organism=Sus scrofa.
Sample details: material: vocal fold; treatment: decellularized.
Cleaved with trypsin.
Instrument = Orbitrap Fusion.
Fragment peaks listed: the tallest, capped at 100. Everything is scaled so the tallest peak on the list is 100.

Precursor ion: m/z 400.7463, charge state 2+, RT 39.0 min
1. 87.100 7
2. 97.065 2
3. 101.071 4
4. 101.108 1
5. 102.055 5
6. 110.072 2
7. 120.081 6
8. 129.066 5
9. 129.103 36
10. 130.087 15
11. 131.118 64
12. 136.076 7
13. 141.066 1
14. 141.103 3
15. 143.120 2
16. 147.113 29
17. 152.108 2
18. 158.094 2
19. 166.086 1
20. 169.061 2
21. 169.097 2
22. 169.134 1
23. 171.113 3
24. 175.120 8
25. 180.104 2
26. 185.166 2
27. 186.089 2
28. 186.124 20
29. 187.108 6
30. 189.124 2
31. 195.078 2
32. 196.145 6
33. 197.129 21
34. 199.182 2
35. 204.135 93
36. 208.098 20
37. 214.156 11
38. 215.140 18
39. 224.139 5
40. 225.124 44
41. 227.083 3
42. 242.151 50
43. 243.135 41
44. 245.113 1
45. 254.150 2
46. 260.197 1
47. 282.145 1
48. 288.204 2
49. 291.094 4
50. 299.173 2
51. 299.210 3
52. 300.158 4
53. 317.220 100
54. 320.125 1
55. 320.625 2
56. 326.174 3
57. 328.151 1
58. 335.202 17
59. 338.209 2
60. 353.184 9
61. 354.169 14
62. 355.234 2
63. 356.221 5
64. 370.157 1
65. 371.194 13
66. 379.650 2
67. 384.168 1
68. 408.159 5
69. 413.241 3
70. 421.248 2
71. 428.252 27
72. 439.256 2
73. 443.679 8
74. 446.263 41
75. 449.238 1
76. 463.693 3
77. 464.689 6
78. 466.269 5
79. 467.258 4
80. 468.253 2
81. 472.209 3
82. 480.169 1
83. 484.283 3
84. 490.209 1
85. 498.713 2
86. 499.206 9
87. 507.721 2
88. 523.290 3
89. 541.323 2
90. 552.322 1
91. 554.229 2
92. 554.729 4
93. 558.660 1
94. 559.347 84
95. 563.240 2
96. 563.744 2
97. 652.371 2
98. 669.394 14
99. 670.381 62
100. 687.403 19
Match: LQIEIGK
P(correct): 90%
Alternative assignments: none close
Formula: C36H65N9O11; Theoretical neutral mass: 799.4804 Da; Matched intensity: 73%; Bond coverage: 6 of 6; Order taken from the database: none
Interpreted peaks: 101.071 (Q immonium) | 101.108 (K immonium) | 102.055 (E immonium) | 129.103 (y1-H2O+) | 130.087 (y1-NH3+) | 143.120 (int(IG-CO)) | 147.113 (y1+) | 171.113 (int(IG)) | 186.124 (y2-H2O+) | 187.108 (y2-NH3+) | 204.135 (y2+) | 214.156 (a2+) | 215.140 (int(IE-CO)) | 224.139 (b2-H2O+) | 225.124 (b2-NH3+) | 242.151 (b2+) | 243.135 (int(IE)) | 282.145 (int(EIG-H2O)) | 299.210 (y3-H2O+) | 300.158 (int(EIG)) | 317.220 (y3+) | 335.202 (y6-H2O++) | 338.209 (b3-NH3+) | 353.184 (int(QIE-H2O)) | 355.234 (b3+) | 356.221 (int(IEI)) | 371.194 (int(QIE)) | 413.241 (int(IEIG)) | 428.252 (y4-H2O+) | 446.263 (y4+) | 466.269 (b4-H2O+) | 484.283 (b4+) | 559.347 (y5+) | 669.394 (y6-H2O+) | 670.381 (y6-NH3+) | 687.403 (y6+)